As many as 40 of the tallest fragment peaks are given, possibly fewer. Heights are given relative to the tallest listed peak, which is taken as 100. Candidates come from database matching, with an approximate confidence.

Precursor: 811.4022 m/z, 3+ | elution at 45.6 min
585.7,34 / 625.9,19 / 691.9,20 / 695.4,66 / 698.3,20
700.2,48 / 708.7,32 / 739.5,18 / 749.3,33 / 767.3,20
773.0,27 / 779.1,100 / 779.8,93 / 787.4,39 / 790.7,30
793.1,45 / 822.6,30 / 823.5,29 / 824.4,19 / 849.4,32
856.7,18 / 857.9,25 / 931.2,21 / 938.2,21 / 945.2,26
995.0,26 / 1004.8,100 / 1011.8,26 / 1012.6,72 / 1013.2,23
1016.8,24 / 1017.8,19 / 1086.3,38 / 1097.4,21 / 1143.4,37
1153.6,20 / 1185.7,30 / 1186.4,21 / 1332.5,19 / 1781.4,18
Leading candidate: AGYVPGKDVVLAMDAASSEFYNK
Estimated probability: 99%
Also possible: -
PTMs: none
Molecular formula: C109H166N26O35S
Calculated monoisotopic mass: 2431.1730 Da
Mass error: +4.9 ppm
Matched intensity: 36%
Bond coverage: 9 of 22
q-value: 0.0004
Source protein: Enolase (eno, A0A2T5IN80)
Position in protein: 229-251
Stretches of unproven order: A1-A12, M13-D14, E19-F20
Fragment assignments: y5+ at 700.2, y6+ at 787.4, y8+ at 945.2, b12++ at 585.7, b14++ at 708.7, b16++ at 779.8, b20++ at 1004.8, b21++ at 1086.3, b22++ at 1143.4, b12-NH3+ at 1153.6, b18-H2O++ at 857.9

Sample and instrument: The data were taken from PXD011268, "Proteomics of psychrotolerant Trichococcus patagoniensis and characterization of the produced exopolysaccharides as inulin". This one is from Trichococcus patagoniensis. Sample conditions: strain: DSM 18806T; material: cells; treatment: growth at 30 °C; extract: French press lysate, in-gel tryptic digest; fraction: gel slice b. Digestion was done with trypsin. Fragment spectra were generated by CID and measured on LTQ Orbitrap. Fragment m/z values are accurate only to about 0.5.